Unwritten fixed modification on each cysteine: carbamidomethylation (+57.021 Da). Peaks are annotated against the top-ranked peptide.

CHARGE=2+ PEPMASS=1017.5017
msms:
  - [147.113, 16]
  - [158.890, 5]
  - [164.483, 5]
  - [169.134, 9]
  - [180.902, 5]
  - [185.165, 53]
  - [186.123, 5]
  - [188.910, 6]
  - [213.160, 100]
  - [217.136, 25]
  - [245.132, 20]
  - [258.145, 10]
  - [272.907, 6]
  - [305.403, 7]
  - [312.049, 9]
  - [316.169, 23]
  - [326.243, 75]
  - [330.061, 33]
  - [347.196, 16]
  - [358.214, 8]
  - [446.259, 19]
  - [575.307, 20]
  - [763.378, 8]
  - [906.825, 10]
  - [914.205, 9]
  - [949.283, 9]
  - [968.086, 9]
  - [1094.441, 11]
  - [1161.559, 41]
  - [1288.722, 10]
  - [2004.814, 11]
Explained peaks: 147.11 is y1, 185.17 is a2, 213.16 is b2, 217.14 is int. LM-CO, 245.13 is int. LM, 258.15 is y2-H2O, 316.17 is int. LMA, 326.24 is b3, 347.20 is y3, 446.26 is y4, 575.31 is y5, 1161.56 is y11
Best match: IVLMASEEGGTEIEEVAEK - very likely, 90%
Modifications: none; Molecular formula: C86H144N20O34S; Monoisotopic mass: 2032.9875 Da; Intensity explained: 70%; Cleavages seen: 7 of 18; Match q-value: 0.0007; Observed mass: 2032.989 Da

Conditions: Experimental condition: organism: Bacillus sp. Digested with trypsin.